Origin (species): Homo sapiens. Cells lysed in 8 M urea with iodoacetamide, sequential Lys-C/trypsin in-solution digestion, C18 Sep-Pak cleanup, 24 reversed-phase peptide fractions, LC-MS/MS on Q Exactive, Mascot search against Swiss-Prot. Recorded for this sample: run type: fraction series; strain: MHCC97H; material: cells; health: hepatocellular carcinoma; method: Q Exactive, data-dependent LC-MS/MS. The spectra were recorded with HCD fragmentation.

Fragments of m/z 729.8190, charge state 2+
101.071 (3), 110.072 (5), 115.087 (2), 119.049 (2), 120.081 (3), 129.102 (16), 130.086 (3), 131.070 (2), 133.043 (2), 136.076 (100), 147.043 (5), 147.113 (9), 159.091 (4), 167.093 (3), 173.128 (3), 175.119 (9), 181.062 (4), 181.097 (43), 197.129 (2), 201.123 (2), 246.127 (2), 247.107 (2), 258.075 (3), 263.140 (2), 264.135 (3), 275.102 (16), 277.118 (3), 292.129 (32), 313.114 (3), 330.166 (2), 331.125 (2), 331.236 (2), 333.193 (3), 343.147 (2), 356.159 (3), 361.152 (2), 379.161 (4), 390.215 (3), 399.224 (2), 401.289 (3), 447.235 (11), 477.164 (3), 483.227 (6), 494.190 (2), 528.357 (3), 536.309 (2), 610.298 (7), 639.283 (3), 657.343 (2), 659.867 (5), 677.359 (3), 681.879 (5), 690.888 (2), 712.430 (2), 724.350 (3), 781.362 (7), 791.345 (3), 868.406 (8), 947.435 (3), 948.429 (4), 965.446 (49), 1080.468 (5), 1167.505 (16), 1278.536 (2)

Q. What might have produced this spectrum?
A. YQSDPSGNYGGWK
Match probability: 99%
Alternatives: none found

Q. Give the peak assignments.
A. 101.071 imm(Q) | 129.102 y(1)-18 | 130.086 y(1)-17 | 136.076 imm(Y) | 147.113 y(1) | 159.091 imm(W) | 264.135 a(2) | 275.102 b(2)-17 | 292.129 b(2) | 313.114 internal-QSD-18 | 331.125 internal-QSD | 333.193 y(2) | 356.159 internal-PSGN | 361.152 b(3)-18 | 379.161 b(3) | 390.215 y(3) | 447.235 y(4) | 477.164 b(4)-17 | 483.227 y(9)^2 | 494.190 b(4) | 610.298 y(5) | 639.283 y(12)-18^2 | 781.362 y(7) | 947.435 y(9)-18 | 948.429 y(9)-17 | 965.446 y(9) | 1080.468 y(10) | 1167.505 y(11) | 1278.536 y(12)-17